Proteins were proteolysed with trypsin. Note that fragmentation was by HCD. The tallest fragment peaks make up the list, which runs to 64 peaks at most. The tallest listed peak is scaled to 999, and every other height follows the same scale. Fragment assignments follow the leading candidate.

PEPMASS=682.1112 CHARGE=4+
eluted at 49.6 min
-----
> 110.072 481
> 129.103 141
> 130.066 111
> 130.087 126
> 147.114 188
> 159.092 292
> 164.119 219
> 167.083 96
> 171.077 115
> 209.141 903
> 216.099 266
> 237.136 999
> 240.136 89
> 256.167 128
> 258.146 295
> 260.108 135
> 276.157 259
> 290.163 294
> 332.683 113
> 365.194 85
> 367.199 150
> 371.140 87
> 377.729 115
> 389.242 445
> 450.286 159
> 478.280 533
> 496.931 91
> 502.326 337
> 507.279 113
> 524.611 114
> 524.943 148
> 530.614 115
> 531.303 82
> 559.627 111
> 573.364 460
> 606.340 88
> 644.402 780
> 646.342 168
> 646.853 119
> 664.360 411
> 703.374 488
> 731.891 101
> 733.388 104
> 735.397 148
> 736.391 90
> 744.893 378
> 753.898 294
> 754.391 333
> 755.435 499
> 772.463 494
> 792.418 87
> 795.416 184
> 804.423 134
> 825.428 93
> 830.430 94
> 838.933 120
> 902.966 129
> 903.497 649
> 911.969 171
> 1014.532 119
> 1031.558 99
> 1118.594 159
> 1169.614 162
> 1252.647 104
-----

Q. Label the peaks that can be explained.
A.
- y1, 147.114
- y2, 276.157
- y3, 389.242
- y4, 502.326
- y5, 573.364
- y6, 644.402
- y7, 772.463
- y8, 903.497
- y9, 1031.558
- y10, 1118.594
- y23^3, 830.430
- b2, 237.136
- b4, 365.194
- b5, 478.280
- b6, 664.360
- b6^2, 332.683
- b7, 735.397
- b8, 792.418
- b10^2, 531.303
- b13^2, 703.374
- b14^2, 753.898
- b15^2, 804.423
- b17^2, 911.969
- y1-H2O, 129.103
- y1-NH3, 130.087
- y2-H2O, 258.146
- y7-NH3, 755.435
- y7-H2O^2, 377.729
- y9-NH3, 1014.532
- y9-H2O^2, 507.279
- b3-H2O, 290.163
- b14-H2O^2, 744.893
- b15-H2O^2, 795.416
- b16-H2O^2, 838.933
- b17-H2O^2, 902.966
- a2, 209.141
- a5, 450.286
- internal-TN, 216.099
- internal-AAL, 256.167
- internal-QM, 260.108
- immonium H, 110.072
- immonium W, 159.092

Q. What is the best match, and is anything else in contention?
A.
* HVAGLWAGLRETNTTSQMQAALLEK 99%

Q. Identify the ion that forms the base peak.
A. The peak at m/z 237.136 is the ion b2, which here means the first 2 residues (HV), charge 1+.

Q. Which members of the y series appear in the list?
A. y1, y2, y3, y4, y5, y6, y7, y8, y9, y10 and y23.

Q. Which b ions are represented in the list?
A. b2, b4, b5, b6, b7, b8, b10, b13, b14, b15 and b17.

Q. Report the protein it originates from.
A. EMILIN-1 (EMILIN1, Q9Y6C2), residues 754 to 778.